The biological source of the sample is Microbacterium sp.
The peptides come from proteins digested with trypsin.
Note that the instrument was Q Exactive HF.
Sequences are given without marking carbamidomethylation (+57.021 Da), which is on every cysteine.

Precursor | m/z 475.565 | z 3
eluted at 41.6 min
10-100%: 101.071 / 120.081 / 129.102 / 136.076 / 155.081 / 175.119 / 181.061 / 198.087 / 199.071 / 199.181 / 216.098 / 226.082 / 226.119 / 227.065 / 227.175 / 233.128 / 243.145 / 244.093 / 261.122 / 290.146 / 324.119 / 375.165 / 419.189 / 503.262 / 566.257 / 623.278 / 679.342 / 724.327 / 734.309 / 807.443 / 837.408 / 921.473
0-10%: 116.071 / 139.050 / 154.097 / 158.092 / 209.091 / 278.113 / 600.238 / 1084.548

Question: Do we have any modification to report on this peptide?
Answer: None.

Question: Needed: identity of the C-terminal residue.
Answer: The residue is arginine (R).

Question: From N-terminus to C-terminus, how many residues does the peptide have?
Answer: Peptide length = 11 residues.

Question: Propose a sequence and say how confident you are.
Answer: QDPYNKLFEDR
Estimated probability: 0.99

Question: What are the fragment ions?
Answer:
101.071 a1+
120.081 F immonium
136.076 Y immonium
158.092 y1-NH3+
175.119 y1+
216.098 a2+
226.082 b2-H2O+
227.065 b2-NH3+
233.128 internal PY-CO
243.145 internal NK
244.093 b2+
261.122 internal PY
278.113 internal YN
290.146 y2+
324.119 b3-NH3+
375.165 internal PYN
419.189 y3+
503.262 internal PYNK
566.257 y4+
600.238 b5-H2O+
679.342 y5+
807.443 y6+
921.473 y7+
1084.548 y8+

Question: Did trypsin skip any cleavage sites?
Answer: Yes, 1: after K6.

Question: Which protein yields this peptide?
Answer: ATP-dependent Clp protease proteolytic subunit (clpP, A0A147EXZ9, Microbacterium testaceum), residues 34 to 44 (shared; other genes: 3).

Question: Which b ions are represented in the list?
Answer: b2.